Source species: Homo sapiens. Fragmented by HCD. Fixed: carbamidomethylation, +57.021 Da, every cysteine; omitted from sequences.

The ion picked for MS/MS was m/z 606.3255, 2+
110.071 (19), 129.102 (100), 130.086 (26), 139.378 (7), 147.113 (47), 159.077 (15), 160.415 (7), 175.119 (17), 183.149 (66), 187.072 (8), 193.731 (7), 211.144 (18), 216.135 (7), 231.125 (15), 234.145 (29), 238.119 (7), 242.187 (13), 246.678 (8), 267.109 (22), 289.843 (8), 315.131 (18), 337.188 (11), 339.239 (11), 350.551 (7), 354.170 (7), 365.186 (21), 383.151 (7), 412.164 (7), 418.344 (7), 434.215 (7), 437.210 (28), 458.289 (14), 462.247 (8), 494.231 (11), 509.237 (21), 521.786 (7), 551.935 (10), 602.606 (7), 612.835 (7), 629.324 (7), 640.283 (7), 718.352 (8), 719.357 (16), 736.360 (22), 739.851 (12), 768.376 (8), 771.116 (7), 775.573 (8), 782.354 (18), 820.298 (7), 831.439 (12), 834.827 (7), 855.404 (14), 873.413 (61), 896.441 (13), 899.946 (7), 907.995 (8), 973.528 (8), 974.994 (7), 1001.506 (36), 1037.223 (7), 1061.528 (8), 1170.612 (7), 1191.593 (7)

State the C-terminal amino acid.
Lysine (K)

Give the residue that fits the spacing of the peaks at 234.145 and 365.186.
A residue mass of 131.040, that of methionine (M), matches the observed gap of 131.041.

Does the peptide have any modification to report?
No, nothing to report.

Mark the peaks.
129.102 [y1-H2O] | 183.149 [a2] | 873.413 [y7] | 147.113 [y1] | 1001.506 [y8] | 234.145 [y2] | 437.210 [y7²⁺] | 130.086 [y1-NH3] | 736.360 [y6] | 267.109 [internal HE] | 365.186 [y3] | 509.237 [internal HELE] | 110.071 [imm. H] | 211.144 [b2] | 458.289 [b4-H2O] | 855.404 [y7-H2O] | 242.187 [internal LK] | 494.231 [y4] | 339.239 [b3] | 718.352 [y6-H2O] | 216.135 [y2-H2O]

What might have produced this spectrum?
PLKHELEMSK
Confidence: almost certain